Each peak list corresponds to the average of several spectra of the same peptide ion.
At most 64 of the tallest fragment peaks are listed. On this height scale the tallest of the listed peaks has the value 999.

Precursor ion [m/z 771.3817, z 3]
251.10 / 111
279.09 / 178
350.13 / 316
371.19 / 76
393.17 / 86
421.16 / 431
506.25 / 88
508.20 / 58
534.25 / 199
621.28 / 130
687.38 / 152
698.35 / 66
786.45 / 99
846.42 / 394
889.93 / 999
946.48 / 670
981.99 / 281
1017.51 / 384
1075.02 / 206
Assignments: 687.38 = y5, 786.45 = y6, 846.42 = y14++, 889.93 = y15++, 946.48 = y16++, 981.99 = y17++, 1017.51 = y18++, 1075.02 = y19++, 279.09 = b2, 350.13 = b3, 421.16 = b4, 534.25 = b5, 621.28 = b6, 251.10 = a2, 393.17 = a4, 506.25 = a5, 371.19 = int DAAI
Best hit: YDAAISPEAHQDDLVNVIWR
Certainty: 90%
Other contenders: none
Chemical formula: C103H154N28O33 | Monoisotopic mass: 2311.1233 Da | Bond coverage: 8 of 19 | Order taken from the database: P7-L14, N16-R20

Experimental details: Organism: Zea mays. Fragmentation was carried out by CID.